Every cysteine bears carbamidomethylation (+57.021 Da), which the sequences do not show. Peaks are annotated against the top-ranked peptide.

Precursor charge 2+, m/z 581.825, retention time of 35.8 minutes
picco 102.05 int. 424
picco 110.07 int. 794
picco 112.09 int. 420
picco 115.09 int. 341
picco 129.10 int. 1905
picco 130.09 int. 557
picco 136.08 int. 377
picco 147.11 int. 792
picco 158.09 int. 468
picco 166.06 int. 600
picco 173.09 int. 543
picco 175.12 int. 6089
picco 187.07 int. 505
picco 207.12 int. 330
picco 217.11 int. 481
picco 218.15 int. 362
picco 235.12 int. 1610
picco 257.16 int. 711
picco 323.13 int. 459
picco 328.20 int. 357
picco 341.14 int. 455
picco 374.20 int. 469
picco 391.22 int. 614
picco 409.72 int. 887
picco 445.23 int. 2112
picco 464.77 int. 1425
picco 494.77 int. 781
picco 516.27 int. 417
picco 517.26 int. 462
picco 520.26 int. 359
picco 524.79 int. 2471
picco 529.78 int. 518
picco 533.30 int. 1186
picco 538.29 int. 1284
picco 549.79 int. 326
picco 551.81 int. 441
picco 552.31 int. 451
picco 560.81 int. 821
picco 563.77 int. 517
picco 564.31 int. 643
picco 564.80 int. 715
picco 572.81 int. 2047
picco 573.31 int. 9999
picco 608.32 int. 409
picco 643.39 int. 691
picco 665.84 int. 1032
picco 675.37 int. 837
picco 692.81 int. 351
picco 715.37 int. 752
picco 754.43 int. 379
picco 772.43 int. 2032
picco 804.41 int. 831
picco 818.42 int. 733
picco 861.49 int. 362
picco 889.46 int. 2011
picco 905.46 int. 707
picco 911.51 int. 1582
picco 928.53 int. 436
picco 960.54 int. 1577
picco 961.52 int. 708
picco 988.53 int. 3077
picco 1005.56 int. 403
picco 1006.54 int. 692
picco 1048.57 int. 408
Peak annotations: y1 at 175.12, y6 at 643.39, y7 at 772.43, y8 at 928.53, y8^2+ at 464.77, y9^2+ at 533.30, b2 at 235.12, b3 at 391.22, b4 at 520.26, b6^2+ at 374.20, b7 at 818.42, b7^2+ at 409.72, b8 at 889.46, b8^2+ at 445.23, b9 at 988.53, b9^2+ at 494.77, y1-17 at 158.09, y2-17 at 257.16, y3-17 at 328.20, y7-18 at 754.43, y8-17 at 911.51, y9-17 at 1048.57, y9-17^2+ at 524.79, b2-18 at 217.11, a2 at 207.12, a9 at 960.54, prec-17^2+ at 573.31, immonium E at 102.05, immonium H at 110.07, immonium R-17 at 112.09
Potential peptides:
  PHRENLAAVR, probability 0.99
Chemical formula: C49H83N19O14
Calculated mass: 1161.6367 Da
Matched intensity: 67%
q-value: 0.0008
Neutral mass: 1161.635 Da

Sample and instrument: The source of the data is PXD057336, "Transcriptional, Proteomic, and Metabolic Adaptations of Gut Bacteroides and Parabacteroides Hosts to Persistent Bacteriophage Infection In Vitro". Digested with trypsin. Instrument: Orbitrap Exploris 480; fragmentation: HCD.